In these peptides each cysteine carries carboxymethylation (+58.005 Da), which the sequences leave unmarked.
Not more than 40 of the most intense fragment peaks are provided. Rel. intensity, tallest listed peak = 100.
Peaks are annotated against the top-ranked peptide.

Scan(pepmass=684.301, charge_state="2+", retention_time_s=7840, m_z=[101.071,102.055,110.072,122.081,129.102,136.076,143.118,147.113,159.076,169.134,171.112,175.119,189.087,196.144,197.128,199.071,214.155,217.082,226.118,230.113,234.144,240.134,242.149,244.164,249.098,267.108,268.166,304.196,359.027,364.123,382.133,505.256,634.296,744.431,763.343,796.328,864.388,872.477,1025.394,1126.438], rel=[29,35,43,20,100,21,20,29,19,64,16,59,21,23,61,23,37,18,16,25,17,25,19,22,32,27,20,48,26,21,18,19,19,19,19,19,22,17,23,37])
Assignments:
- y1 +R, 175.12
- y4 +MAQ, 505.26
- y5 +E, 634.30
- y6 +E, 763.34
- y7 +T, 864.39
- y8 +C, 1025.39
- y9 +T, 1126.44
- b2 +QL, 242.15
- a1, 101.07
- a2, 214.16
- imm. E, 102.06
ID: QLTCTEEMAQR, almost certain
Formula: C53H90N16O22S2; Monoisotopic mass: 1366.5857 Da; Bonds covered: 7 of 10; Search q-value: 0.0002

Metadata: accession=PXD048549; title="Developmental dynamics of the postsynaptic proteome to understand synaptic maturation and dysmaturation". Organisms in this study: Callithrix jacchus and Mus musculus. Sample details: health: normal; time: adult; extract: postsynaptic density fraction. The proteins underwent trypsin digestion. Instrument: Q Exactive HF-X (fragmentation by HCD).